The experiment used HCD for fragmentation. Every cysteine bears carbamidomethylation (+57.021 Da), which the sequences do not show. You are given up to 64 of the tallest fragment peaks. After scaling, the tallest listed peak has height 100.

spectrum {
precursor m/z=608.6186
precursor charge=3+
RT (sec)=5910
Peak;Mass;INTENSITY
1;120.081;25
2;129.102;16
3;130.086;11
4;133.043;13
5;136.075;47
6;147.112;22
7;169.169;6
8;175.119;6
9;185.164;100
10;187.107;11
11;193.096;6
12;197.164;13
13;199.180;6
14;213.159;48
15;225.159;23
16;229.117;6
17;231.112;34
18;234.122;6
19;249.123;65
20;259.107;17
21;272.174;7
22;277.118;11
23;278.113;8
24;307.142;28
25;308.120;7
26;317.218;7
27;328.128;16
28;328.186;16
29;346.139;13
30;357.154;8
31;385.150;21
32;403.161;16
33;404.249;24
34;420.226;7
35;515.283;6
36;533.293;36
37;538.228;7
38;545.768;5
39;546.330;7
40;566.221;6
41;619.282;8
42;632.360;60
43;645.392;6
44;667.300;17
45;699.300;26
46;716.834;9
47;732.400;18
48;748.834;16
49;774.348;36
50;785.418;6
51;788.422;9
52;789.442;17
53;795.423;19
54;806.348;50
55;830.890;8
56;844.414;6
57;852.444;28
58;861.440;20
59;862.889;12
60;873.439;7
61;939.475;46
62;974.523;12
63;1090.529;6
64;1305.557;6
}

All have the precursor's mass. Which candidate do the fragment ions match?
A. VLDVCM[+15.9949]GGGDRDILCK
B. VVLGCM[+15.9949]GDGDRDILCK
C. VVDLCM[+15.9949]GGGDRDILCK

Best fit: A

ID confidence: confident, 99%
Ion assignments: 129.102: y1-18 | 130.086: y1-17 | 133.043: imm(C(cam)) | 147.112: y1 | 185.164: a2 | 213.159: b2 | 307.142: y2 | 328.186: b3 | 420.226: y3 | 545.768: y10^2 | 619.282: y11^2 | 667.300: y12-64^2 | 699.300: y12^2 | 716.834: y13-64^2 | 748.834: y13^2 | 774.348: y14-64^2 | 806.348: y14^2 | 830.890: y15-64^2 | 862.889: y15^2 | 1090.529: y10